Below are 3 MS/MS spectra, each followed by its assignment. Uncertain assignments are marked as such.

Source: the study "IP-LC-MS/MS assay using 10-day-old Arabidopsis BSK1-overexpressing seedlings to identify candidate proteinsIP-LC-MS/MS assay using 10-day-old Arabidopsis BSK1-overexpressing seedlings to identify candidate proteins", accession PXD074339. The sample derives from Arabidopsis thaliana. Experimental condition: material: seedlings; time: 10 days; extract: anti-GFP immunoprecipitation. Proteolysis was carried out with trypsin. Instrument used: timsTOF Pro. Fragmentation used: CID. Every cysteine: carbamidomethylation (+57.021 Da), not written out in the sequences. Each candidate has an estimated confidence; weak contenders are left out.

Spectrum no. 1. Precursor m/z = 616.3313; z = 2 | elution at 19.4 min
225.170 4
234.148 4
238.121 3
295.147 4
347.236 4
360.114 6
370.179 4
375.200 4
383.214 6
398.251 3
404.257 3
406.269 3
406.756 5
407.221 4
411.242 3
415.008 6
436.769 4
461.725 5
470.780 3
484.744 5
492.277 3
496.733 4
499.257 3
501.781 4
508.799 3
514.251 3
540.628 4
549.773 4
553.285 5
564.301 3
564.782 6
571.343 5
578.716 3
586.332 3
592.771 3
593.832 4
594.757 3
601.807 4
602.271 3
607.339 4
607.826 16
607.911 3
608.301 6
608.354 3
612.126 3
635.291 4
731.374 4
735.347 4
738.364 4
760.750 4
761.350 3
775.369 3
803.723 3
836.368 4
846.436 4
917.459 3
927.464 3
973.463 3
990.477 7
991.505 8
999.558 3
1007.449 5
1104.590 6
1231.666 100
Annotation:
m/z 607.826: precursor-NH3++
m/z 990.477: y9
m/z 484.744: b9-H2O++
m/z 347.236: y3
m/z 404.257: y4
m/z 973.463: y9-NH3
Hits:
1. KIELNDDGTVK	0.30

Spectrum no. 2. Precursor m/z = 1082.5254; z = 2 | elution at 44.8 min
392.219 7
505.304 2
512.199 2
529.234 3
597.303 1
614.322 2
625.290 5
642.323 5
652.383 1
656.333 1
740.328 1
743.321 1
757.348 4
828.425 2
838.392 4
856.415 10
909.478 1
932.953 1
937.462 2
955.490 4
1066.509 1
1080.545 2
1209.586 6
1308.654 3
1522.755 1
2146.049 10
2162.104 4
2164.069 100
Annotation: none made
Hits: unidentified

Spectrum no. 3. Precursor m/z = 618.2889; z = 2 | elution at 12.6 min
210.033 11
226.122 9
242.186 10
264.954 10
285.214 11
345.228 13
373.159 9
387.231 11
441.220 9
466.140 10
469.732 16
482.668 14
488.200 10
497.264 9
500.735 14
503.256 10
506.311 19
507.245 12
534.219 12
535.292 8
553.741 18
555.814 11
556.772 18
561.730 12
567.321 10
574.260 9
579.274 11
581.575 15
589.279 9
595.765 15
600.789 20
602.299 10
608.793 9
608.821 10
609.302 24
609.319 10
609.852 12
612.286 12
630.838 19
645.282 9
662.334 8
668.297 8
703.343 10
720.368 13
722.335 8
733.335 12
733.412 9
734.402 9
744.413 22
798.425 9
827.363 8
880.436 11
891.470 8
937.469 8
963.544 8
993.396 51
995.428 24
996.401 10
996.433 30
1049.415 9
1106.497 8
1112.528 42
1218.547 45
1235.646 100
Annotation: none made
Hits: no peptide assigned